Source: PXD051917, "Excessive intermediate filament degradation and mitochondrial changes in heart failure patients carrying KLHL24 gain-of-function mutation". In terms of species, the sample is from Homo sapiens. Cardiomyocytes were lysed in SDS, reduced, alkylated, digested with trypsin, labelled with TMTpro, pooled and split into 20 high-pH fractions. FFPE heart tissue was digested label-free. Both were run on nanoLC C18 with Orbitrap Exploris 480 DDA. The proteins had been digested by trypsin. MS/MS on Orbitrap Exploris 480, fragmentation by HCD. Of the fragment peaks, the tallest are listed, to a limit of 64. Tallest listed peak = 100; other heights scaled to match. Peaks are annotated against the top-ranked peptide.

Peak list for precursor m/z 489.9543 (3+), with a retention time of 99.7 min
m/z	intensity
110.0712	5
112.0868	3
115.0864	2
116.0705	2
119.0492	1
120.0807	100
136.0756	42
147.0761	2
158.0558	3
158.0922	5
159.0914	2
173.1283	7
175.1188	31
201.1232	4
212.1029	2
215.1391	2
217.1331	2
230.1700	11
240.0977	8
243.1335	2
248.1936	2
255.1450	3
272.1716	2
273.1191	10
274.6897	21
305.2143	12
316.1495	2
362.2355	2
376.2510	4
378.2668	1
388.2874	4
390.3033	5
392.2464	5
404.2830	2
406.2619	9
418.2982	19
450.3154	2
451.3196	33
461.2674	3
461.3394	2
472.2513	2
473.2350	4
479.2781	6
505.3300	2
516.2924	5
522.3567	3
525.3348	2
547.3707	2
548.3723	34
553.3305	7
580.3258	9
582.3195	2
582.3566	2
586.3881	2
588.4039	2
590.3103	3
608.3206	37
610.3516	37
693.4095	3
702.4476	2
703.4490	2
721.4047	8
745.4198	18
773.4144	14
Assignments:
451.3196	y1 +K(tmtpro)
548.3723	y2 +P
274.6897	y2²⁺
406.2619	b1 +(tmtpro)-T
553.3305	b2 +F
610.3516	b3 +G
773.4144	b4 +Y
378.2668	a1
525.3348	a2
582.3566	a3
745.4198	a4
120.0807	imm. F
136.0756	imm. Y
305.2143	intact tag
Candidate sequences:
1. (tmtpro)-TFGYFPK(tmtpro): 0.95
Calculated monoisotopic mass: 1466.8419 Da; Error: -0.6 ppm; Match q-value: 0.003; Order not shown by the fragments: none